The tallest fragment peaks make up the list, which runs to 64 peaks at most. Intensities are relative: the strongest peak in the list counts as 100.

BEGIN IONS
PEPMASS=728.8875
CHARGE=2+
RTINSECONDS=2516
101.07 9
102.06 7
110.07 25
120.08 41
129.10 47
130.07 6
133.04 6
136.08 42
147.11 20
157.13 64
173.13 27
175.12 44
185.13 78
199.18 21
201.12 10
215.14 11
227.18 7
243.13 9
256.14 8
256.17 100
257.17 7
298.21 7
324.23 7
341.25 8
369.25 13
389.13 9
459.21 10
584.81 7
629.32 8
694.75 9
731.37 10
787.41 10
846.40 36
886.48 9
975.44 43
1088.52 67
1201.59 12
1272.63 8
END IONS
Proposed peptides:
* ALALLEDEEQAVR: secure
Modifications: none; Chemical formula: C62H105N17O23; Precursor mass error: +2.4 ppm; Explained intensity: 63%; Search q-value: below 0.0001; Protein match: Extended synaptotagmin-2 (Esyt2, Q3TZZ7); Protein positions: 87-99; Taxon: Mus musculus; Residues whose order the peaks leave open: A1-L2, E8-V12
Ions assigned: 101.07 [imm. Q], 102.06 [imm. E], 157.13 [a2+], 175.12 [y1+], 185.13 [b2+], 199.18 [int. LL-CO], 215.14 [int. LE-CO], 227.18 [int. LL], 243.13 [int. LE], 256.17 [b3+], 298.21 [int. LAL], 341.25 [a4+], 369.25 [b4+], 731.37 [y6+], 846.40 [y7+], 975.44 [y8+], 1088.52 [y9+], 1272.63 [y11+]

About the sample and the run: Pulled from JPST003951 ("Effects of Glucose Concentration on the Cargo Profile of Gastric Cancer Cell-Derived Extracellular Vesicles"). The sample was sourced from Mus musculus. The study asks how glucose availability shapes the cargo of extracellular vesicles released by gastric cancer cells. GAN-KP mouse gastric cancer cells were cultured in normal glucose, high glucose or long-term high glucose (a model of chronic diabetes), and EVs from the conditioned media were profiled by proteomics and transcriptomics. The sample: strain: GAN-KP gastric cancer cells; material: extracellular vesicles from conditioned medium. Enzyme: trypsin. Acquisition instrument: Q Exactive.